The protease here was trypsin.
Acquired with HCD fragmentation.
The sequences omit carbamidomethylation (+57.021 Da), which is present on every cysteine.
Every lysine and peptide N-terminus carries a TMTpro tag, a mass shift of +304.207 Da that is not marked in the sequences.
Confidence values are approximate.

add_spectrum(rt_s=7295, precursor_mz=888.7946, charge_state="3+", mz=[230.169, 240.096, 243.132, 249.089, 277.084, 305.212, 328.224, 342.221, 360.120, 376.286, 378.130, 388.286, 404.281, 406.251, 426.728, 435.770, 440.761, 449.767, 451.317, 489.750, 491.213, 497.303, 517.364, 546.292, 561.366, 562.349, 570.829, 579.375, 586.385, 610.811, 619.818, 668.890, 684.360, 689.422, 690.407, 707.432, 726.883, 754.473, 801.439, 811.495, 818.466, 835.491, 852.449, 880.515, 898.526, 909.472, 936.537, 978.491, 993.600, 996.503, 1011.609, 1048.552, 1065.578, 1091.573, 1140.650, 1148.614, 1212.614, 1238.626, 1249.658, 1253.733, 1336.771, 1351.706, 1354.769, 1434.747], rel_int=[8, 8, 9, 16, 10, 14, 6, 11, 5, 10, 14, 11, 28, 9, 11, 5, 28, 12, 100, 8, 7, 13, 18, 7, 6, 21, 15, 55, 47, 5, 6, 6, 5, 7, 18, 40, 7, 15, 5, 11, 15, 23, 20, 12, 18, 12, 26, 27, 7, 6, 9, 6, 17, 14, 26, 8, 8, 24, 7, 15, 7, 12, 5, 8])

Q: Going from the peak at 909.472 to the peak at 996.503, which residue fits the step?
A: Subtraction gives 87.031, which matches the residue mass of serine (S) (87.032).

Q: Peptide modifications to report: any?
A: Reportable modification: yes; phosphorylation on S3 and oxidation on M12.

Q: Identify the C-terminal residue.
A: Residue: lysine (K).

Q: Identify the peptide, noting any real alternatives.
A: VLS[Phospho]PAGSLELTM[Oxidation]ETQQQK (confidence 0.99)

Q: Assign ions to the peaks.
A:
- 243.132: LE internal
- 249.089: TM[Oxidation] internal
- 277.084: M[Oxidation]E internal
- 305.212: whole tag
- 360.120: TM[Oxidation]E-H2O internal
- 376.286: a1
- 378.130: TM[Oxidation]E internal
- 404.281: b1
- 451.317: y1
- 491.213: ELTM[Oxidation] internal
- 517.364: b2
- 561.366: y2-H2O
- 562.349: y2-NH3
- 579.375: y2
- 586.385: b3-H3PO4
- 684.360: b3
- 689.422: y3-H2O
- 690.407: y3-NH3
- 707.432: y3
- 754.473: b5-H3PO4
- 811.495: b6-H3PO4
- 818.466: y4-NH3
- 835.491: y4
- 852.449: b5
- 898.526: b7-H3PO4
- 909.472: b6
- 936.537: y5
- 978.491: b7-H2O
- 996.503: b7
- 1011.609: b8-H3PO4
- 1048.552: y6-NH3
- 1065.578: y6
- 1091.573: b8-H2O
- 1140.650: b9-H3PO4
- 1148.614: y7-CH4SO
- 1212.614: y7
- 1238.626: b9
- 1249.658: y8-CH4SO
- 1253.733: b10-H3PO4
- 1351.706: b10
- 1354.769: b11-H3PO4
- 1434.747: b11-H2O

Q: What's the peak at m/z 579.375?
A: The peak at m/z 579.375 comes from y2, that is, the last 2 residues (QK), charge 1+.

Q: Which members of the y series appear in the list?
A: y1, y2, y3, y4, y5, y6 and y7.

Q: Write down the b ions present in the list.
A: b1, b2, b3, b5, b6, b7, b9 and b10.

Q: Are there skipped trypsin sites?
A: No, none.